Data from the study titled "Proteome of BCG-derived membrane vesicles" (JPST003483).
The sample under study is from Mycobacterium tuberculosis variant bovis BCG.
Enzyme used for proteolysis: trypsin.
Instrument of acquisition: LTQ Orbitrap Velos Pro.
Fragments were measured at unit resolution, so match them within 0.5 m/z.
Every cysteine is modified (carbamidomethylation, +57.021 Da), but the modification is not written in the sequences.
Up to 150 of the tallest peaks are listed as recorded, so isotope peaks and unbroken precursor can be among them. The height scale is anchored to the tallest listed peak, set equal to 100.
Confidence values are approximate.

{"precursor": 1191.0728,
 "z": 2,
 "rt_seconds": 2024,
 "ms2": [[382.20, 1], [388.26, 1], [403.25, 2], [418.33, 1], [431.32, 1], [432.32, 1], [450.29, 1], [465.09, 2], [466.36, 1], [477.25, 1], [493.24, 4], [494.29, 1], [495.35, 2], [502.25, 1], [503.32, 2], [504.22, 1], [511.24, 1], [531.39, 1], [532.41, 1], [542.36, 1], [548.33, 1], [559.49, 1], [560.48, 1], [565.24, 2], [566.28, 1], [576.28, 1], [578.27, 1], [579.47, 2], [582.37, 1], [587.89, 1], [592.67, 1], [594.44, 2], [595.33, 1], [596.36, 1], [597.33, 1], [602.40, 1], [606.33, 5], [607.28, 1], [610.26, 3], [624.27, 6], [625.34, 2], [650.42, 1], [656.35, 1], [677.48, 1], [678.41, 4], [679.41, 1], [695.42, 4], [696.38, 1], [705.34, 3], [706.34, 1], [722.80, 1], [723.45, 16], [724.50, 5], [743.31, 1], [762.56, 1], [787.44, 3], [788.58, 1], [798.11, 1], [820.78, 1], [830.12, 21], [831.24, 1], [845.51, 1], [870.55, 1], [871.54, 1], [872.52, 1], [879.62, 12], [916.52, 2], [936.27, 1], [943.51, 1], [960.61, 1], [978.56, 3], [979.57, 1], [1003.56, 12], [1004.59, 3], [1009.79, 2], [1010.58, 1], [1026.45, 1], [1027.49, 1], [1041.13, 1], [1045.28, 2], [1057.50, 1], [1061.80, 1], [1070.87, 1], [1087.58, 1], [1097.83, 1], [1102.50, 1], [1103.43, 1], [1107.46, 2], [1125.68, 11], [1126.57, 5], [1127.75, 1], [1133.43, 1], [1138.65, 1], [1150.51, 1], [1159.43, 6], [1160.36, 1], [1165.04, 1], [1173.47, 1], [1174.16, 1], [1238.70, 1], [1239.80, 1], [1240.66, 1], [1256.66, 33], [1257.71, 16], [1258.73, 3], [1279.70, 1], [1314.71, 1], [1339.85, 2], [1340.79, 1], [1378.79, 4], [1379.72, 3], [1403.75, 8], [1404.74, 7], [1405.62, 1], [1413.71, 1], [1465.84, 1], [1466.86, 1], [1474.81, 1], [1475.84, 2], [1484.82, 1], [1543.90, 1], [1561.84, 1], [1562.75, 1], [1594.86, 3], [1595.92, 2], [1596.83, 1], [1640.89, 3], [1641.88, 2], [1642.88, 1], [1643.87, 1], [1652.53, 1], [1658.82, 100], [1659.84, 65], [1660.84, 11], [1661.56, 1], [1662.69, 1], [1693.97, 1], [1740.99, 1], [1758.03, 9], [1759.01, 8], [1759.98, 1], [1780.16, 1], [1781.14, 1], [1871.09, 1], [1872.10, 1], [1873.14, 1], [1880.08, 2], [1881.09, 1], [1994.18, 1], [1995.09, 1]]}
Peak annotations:
787.44 → y7
1003.56 → y9 +SE
1256.66 → y12 +PGV
1403.75 → y13 +M[Oxidation]
1658.82 → y16 +PSA
830.12 → y16++
1758.03 → y17 +V
1009.79 → y19++ +FL
624.27 → b5
723.45 → b6 +V
978.56 → b9 +PSA
1125.68 → b10 +M[Oxidation]
1378.79 → b13 +PGV
1594.86 → b15 +SE
1640.89 → y16-H2O
493.24 → b4-H2O
606.33 → b5-H2O
705.34 → b6-H2O
695.42 → a6
879.62 → y17++ or a8
494.29 → b4-H2O M+1
607.28 → b5-H2O M+1
625.34 → b5 M+1
706.34 → b6-H2O M+1
724.50 → b6 M+1
788.58 → y7 M+1
979.57 → b9 M+1
1004.59 → y9 M+1
1257.71 → y12 M+1
1379.72 → b13 M+1
1404.74 → y13 M+1
1595.92 → b15 M+1
1641.88 → y16-H2O M+1
1659.84 → y16 M+1
1759.01 → y17 M+1
Sequence: EYAFLVPSAM[Oxidation]PGVSEGQVDNVR, 99%
Formula: C104H161N27O35S
Error: -2.5 ppm
Intensity explained: 75%
Cleavages seen: 7 of 21
Source protein: UPF0603 protein Rv2345 (Rv2345, P9WFJ5)
Protein positions: 107-128
Residues the ladder does not order: E1-A3, F4-L5, P7-A9, P11-V13, S14-E15, G16-R22